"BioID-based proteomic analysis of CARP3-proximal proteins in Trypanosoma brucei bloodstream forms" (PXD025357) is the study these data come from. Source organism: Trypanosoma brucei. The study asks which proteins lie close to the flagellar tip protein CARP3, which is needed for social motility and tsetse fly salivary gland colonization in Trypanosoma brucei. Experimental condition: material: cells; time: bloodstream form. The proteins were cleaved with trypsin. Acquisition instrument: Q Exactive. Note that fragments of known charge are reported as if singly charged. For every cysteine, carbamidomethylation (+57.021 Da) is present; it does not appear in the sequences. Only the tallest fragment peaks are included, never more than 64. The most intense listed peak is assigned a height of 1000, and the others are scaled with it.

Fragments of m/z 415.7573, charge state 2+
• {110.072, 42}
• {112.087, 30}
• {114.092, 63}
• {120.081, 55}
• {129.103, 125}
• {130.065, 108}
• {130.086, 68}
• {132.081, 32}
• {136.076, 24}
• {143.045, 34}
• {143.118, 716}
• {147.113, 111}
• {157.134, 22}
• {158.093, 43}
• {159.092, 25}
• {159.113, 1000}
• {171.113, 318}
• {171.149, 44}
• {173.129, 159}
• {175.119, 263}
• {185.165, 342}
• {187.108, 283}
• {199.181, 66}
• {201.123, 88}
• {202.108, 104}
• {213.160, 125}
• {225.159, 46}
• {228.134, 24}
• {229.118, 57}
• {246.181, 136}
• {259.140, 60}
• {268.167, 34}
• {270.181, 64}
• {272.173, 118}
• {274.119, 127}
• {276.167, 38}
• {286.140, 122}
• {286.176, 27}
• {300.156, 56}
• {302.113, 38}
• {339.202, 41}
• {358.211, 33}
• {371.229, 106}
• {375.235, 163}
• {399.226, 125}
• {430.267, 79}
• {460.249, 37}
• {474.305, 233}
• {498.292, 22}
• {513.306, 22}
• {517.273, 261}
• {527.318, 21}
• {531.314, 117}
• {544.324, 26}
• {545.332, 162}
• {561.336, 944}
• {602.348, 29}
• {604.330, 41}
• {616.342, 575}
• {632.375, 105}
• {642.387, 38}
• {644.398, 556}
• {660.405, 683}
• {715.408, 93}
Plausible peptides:
1) GIVSVVTR - very strong, 99%
Chemical formula: C36H67N11O11; Error: -2.5 ppm; Bonds covered: 6 of 7; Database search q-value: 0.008; Source protein: Translocon-associated protein subunit beta (Tb06.26G9.690, Q587B6); Residues: 146-153; Measured neutral mass: 829.500 Da; Residues the ladder does not order: G1-I2
What each peak is:
175.119  y1
276.167  y2
375.235  y3
474.305  y4
561.336  y5
660.405  y6
171.113  b2
270.181  b3
158.093  y1-NH3
259.140  y2-NH3
358.211  y3-NH3
339.202  b4-H2O
143.118  a2
268.167  internal VSV-H2O
286.176  internal VSV
112.087  immonium R-NH3